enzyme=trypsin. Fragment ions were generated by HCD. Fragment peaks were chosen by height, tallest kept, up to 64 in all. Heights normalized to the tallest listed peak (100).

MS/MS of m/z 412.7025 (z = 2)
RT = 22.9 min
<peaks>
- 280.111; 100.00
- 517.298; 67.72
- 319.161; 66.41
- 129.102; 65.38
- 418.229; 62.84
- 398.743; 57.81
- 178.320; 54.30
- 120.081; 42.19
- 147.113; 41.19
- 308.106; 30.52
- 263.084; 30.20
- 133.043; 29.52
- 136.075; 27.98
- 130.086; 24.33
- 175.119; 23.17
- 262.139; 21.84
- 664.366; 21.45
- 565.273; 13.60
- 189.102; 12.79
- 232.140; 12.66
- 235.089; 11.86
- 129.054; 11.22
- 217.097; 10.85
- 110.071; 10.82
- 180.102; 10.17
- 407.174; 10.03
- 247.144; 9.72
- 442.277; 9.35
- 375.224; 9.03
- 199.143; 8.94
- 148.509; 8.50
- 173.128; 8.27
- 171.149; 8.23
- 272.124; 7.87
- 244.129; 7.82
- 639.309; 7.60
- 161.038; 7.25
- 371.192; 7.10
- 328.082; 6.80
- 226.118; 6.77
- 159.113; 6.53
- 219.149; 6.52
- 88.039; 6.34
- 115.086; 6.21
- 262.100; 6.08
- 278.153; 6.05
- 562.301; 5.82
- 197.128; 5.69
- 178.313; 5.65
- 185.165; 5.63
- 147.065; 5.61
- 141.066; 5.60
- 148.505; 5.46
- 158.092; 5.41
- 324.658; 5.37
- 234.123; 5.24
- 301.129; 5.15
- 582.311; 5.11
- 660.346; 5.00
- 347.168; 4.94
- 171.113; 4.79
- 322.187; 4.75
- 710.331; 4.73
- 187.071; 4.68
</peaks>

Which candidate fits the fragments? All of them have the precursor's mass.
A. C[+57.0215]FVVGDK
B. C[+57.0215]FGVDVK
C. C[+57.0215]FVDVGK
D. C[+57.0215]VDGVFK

A fits best. Matches among the b and y ions: 8 for A, 4 for B, 6 for C and 2 for D.

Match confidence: near certain, 99%
Fragment ions: immonium D 88.039 | immonium F 120.081 | y1-H2O 129.102 | y1-NH3 130.086 | a1 133.043 | y1 147.113 | VV-CO internal 171.149 | VV internal 199.143 | FV-CO internal 219.149 | y2-H2O 244.129 | FV internal 247.144 | y2 262.139 | VGD internal 272.124 | a2 280.111 | b2 308.106 | y3 319.161 | VVGD internal 371.192 | b3 407.174 | y4 418.229 | y5 517.298 | y6 664.366